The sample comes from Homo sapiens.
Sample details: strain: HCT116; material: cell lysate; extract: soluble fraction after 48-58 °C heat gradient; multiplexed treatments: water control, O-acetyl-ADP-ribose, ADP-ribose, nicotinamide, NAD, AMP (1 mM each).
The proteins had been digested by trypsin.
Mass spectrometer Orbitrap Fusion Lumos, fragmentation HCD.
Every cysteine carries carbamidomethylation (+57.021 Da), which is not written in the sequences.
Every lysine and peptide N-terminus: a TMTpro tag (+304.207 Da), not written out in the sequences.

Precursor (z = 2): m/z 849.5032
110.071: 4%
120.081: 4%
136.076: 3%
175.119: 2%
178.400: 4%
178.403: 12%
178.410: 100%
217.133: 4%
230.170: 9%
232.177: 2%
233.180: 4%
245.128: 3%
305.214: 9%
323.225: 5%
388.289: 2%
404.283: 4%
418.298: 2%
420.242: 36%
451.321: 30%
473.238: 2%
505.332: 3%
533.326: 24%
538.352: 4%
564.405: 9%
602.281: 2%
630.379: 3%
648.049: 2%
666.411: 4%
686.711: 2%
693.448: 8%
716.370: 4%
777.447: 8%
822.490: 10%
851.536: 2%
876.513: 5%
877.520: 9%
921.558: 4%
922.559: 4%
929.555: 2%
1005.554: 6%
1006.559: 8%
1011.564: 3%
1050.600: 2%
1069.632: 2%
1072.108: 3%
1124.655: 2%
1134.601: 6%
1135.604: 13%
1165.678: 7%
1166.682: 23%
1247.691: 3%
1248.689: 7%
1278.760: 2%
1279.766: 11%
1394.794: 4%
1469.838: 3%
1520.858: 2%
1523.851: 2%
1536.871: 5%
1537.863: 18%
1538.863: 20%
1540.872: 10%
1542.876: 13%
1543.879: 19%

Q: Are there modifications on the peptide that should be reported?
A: None.

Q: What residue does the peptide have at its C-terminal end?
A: Lysine, written K.

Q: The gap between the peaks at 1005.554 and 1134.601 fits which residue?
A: The observed gap, 129.047, agrees with the residue mass of glutamate (E), 129.043.

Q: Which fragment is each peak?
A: 451.321 y1 +K, 564.405 y2 +I, 693.448 y3 +E, 822.490 y4 +E, 921.558 y5 +V, 1165.678 y7 +PF, 1278.760 y8 +L, 420.242 b1 +D, 533.326 b2 +L, 630.379 b3 +P, 777.447 b4 +F, 876.513 b5 +V, 1005.554 b6 +E, 1134.601 b7 +E, 1247.691 b8 +I, 505.332 a2, 473.238 PFVE internal, 602.281 PFVEE internal, 120.081 immonium F, 305.214 intact tag, 922.559 y5 iso1

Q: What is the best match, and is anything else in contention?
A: DLPFVEEIK
Reliability: 99%

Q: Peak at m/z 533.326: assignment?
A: The peak at m/z 533.326 is b2: the first 2 residues (DL), charge 1+.